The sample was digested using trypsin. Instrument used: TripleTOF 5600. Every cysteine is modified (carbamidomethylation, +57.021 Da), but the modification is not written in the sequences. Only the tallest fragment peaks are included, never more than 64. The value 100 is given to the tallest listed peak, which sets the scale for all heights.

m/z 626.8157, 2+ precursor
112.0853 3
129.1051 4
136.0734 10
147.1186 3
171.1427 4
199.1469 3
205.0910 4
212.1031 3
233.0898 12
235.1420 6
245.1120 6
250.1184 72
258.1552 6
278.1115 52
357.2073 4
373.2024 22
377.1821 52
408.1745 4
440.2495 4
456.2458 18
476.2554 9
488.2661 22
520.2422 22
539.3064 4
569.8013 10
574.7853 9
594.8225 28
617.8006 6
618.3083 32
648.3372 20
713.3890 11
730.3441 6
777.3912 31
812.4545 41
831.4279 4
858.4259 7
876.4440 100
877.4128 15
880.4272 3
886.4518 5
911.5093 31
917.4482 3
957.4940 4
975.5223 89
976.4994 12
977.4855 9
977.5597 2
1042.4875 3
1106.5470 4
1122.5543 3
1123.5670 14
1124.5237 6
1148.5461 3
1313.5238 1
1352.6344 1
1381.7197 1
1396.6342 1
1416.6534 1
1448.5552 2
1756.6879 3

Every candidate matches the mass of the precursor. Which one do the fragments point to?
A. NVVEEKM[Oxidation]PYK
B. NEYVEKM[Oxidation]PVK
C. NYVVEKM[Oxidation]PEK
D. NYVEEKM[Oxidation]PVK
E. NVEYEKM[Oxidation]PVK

The answer is NYVVEKM[Oxidation]PEK, option C.

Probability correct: 99%
Labelled peaks: y3 at 373.2024; y4 at 520.2422; y5 at 648.3372; y6 at 777.3912; y7 at 876.4440; y8 at 975.5223; y8(2+) at 488.2661; y9(2+) at 569.8013; b2 at 278.1115; b3 at 377.1821; b4 at 476.2554; b7 at 880.4272; b8 at 977.4855; y4-CH4SO at 456.2458; y6-CH4SO at 713.3890; y7-CH4SO at 812.4545; y7-H2O at 858.4259; y8-H2O at 957.4940; a2 at 250.1184; precursor-CH4SO(2+) at 594.8225; precursor-H2O(2+) at 617.8006; precursor-NH3(2+) at 618.3083; internal VV at 199.1469; immonium Y at 136.0734